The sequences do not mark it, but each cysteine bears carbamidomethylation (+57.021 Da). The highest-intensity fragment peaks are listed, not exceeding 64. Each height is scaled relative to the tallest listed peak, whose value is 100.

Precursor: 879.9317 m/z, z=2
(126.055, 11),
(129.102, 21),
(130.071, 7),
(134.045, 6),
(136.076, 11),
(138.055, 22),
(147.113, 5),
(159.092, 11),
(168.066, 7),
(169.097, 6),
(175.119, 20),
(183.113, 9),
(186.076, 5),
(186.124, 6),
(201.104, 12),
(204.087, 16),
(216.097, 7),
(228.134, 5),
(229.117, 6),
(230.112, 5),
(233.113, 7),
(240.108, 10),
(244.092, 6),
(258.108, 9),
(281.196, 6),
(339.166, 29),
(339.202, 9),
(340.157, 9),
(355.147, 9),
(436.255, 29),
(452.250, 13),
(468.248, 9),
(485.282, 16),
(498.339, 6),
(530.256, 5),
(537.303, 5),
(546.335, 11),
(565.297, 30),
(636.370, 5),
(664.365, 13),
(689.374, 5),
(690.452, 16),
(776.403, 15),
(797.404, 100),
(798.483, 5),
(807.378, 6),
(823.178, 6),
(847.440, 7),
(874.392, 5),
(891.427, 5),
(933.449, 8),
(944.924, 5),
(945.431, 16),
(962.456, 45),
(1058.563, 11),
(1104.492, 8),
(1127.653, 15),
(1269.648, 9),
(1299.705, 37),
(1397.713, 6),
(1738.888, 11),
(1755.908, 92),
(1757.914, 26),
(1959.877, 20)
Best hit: GKFTNEDVAPPLQEVD
Match confidence: almost certain, 98%
Theoretical neutral mass: 1757.8472 Da | Explained intensity: 34% | Bond coverage: 8 of 15 | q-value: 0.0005 | Order not shown by the fragments: G1-K2, F3-V8, P11-L12
Peak assignments: 797.40 -> y7, 962.46 -> b9, 565.30 -> internal PPLQE, 436.26 -> internal PPLQ, 945.43 -> b9-NH3, 664.37 -> internal PPLQEV, 468.25 -> internal PLQE, 339.20 -> internal PLQ, 1269.65 -> b12, 233.11 -> y2, 134.05 -> y1, 186.12 -> b2, 1397.71 -> b13, 169.10 -> b2-NH3, 891.43 -> b8, 874.39 -> b8-NH3, 530.26 -> b10^2

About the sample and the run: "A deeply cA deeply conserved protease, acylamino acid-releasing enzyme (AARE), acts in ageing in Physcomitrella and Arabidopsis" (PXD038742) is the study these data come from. The sample: organism: Physcomitrella patens. Enzyme used for proteolysis: trypsin. Note that the instrument was Q Exactive.